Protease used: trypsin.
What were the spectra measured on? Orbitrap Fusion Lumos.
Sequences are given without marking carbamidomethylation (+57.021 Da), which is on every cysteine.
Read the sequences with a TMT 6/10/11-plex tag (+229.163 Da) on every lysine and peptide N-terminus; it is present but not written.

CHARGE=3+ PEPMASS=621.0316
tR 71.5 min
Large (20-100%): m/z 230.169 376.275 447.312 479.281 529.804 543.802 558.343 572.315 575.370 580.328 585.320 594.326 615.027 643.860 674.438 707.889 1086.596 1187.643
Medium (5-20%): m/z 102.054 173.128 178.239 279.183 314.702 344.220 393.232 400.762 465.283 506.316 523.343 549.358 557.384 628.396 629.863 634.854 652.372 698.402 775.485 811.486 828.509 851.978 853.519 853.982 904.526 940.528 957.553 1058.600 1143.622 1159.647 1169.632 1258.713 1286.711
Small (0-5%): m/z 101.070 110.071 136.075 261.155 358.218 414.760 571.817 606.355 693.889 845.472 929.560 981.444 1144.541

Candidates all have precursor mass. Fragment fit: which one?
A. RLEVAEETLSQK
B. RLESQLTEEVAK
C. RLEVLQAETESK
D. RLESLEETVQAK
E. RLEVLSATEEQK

Candidate D. Matched b and y fragment ions: 3 for A, 6 for B, 3 for C, 20 for D and 3 for E.

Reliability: 99%
Assignments:
101.070 immonium Q
102.054 immonium E
230.169 tag ion
314.702 b3 2+
358.218 b4 2+
376.275 y1
414.760 b5 2+
447.312 y2
479.281 b6 2+
543.802 b7 2+
558.343 y3-NH3
575.370 y3
585.320 b8-H2O 2+
594.326 b8 2+
615.027 prec-H2O 3+
628.396 b3
634.854 b9-H2O 2+
643.860 b9 2+
674.438 y4
698.402 b4-NH3
707.889 b10 2+
775.485 y5
811.486 b5-NH3
828.509 b5
904.526 y6
929.560 a6
940.528 b6-NH3
957.553 b6
1058.600 a7
1086.596 b7
1159.647 a8
1169.632 b8-H2O
1187.643 b8
1258.713 a9
1286.711 b9